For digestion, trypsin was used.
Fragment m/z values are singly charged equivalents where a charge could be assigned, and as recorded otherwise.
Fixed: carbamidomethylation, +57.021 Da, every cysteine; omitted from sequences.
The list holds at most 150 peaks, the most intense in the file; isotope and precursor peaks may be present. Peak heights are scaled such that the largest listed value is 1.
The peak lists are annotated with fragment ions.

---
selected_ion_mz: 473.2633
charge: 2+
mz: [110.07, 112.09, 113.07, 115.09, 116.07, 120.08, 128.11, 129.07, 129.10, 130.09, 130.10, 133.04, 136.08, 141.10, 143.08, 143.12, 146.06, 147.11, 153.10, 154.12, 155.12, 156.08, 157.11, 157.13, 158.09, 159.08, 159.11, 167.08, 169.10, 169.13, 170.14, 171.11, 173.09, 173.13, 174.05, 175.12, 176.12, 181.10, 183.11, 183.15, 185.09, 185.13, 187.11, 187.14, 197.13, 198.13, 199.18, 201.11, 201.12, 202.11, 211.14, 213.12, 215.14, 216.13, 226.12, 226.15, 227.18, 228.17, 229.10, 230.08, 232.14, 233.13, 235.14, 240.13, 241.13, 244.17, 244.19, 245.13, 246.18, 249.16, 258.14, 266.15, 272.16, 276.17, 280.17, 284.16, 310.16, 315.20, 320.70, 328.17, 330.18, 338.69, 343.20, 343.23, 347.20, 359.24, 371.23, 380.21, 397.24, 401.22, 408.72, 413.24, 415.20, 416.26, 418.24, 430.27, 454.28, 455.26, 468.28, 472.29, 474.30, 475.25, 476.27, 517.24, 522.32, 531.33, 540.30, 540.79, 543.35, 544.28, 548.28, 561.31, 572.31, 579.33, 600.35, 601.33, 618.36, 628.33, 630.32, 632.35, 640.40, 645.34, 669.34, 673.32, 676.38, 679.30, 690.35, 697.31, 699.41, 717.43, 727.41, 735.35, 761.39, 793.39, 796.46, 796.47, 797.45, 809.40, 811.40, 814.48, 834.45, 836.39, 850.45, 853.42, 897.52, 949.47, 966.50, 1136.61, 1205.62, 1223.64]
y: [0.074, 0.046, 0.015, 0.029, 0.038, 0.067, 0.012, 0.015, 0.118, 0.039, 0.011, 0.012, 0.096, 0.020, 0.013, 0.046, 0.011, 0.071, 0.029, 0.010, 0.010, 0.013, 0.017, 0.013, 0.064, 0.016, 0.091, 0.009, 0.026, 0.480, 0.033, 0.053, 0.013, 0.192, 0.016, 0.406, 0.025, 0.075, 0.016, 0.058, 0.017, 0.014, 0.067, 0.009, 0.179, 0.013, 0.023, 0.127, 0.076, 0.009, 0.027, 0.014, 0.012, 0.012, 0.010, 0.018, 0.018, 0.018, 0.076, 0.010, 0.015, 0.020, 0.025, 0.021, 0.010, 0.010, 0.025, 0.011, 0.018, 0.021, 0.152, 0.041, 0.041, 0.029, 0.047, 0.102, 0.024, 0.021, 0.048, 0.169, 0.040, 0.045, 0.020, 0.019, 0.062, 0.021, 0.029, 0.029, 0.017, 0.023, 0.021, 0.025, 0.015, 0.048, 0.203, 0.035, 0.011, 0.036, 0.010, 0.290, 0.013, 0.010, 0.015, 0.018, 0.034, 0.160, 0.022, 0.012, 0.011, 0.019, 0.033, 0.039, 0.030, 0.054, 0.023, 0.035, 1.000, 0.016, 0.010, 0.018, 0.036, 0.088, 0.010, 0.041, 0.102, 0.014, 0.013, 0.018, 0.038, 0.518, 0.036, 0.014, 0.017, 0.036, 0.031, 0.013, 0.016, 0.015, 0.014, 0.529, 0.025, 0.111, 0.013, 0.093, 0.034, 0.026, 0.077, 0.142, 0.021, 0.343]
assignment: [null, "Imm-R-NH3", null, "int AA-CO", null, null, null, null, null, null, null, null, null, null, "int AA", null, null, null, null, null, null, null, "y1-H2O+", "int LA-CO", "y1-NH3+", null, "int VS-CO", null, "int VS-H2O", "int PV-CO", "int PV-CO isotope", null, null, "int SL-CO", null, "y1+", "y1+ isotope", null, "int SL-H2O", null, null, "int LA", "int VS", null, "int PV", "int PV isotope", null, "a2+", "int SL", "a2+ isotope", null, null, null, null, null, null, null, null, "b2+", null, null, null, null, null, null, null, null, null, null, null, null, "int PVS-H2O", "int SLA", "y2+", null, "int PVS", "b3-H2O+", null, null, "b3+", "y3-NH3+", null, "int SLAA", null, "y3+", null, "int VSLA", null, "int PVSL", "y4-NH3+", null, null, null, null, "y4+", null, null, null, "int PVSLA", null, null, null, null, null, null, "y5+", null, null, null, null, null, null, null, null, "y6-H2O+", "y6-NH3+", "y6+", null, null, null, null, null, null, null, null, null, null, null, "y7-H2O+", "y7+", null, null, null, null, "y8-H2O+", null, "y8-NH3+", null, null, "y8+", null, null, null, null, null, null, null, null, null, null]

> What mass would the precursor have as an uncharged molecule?
944.512 Da. Working: subtract the proton mass 1.00728 from the m/z, then multiply by 2.

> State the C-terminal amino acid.
Arginine [R].

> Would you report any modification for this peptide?
No reportable modification.

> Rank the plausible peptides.
MPVSLAATR [99%]

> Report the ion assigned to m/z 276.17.
That's y2+ at m/z 276.17, in other words the last 2 residues (TR), charge 1+.

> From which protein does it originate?
Very long-chain specific acyl-CoA dehydrogenase, mitochondrial (LOC118278275, A0A9R0DHH9, Spodoptera frugiperda), residues 587 to 595 (not unique: other genes encoding it, 1).

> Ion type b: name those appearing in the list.
b2 and b3.

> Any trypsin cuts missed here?
No missed sites.